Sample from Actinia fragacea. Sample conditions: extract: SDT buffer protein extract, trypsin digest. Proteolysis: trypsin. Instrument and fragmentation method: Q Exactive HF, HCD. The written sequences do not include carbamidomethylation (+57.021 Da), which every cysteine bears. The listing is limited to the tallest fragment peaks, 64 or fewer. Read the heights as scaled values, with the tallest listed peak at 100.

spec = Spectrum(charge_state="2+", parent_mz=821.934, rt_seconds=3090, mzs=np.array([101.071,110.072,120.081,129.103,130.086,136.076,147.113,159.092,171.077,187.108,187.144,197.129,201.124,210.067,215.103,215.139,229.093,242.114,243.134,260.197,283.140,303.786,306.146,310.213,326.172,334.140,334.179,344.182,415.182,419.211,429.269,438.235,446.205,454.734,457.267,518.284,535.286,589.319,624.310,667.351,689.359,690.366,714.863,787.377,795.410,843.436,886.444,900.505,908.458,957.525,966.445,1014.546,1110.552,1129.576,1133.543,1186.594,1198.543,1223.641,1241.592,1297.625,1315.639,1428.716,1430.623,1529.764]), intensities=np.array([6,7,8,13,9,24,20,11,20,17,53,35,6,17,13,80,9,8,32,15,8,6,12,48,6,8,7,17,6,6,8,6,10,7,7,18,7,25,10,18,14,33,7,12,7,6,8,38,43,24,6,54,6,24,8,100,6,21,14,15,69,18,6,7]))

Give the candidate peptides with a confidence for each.
ITIEGDGGPLTAEELK
Probability: 99%

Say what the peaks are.
1186.594: y12+ | 215.139: b2+ | 1315.639: y13+ | 1014.546: y10+ | 187.144: a2+ | 310.213: b3-H2O+ | 900.505: y8+ | 197.129: b2-H2O+ | 690.366: y6+ | 243.134: int IE | 589.319: y5+ | 957.525: y9+ | 1129.576: y11+ | 147.113: y1+ | 1428.716: y14+ | 518.284: y4+ | 344.182: int TIE | 1297.625: y13-H2O+ | 260.197: y2+ | 129.103: y1-H2O+ | 130.086: y1-NH3+ | 429.269: a4+ | 1529.764: y15+ | 714.863: y14++ | 457.267: b4+ | 415.182: int IEGD | 326.172: int TIE-H2O

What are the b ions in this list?
b2 and b4.